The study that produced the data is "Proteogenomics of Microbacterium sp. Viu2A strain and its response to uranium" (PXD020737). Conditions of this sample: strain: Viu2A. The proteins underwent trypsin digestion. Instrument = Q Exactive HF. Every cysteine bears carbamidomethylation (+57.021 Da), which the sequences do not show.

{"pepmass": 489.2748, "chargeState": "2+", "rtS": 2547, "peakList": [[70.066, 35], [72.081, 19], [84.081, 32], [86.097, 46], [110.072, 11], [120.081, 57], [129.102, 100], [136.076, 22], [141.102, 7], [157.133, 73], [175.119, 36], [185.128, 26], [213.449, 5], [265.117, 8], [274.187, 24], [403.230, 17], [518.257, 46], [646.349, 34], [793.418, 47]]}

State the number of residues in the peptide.
Number of residues: 8.

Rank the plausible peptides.
ALFKDEVR
Probability: 99%

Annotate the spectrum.
157.133 a2 | 120.081 F immonium | 793.418 y6 | 86.097 L/I immonium | 518.257 y4 | 175.119 y1 | 646.349 y5 | 84.081 K-NH3 immonium | 185.128 b2 | 274.187 y2 | 72.081 V immonium | 403.230 y3

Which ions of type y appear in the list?
y1, y2, y3, y4, y5 and y6.

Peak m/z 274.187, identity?
The identity of the m/z 274.187 peak is y2: the last 2 residues (VR), charge 1+.

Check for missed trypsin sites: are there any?
1, located after K4.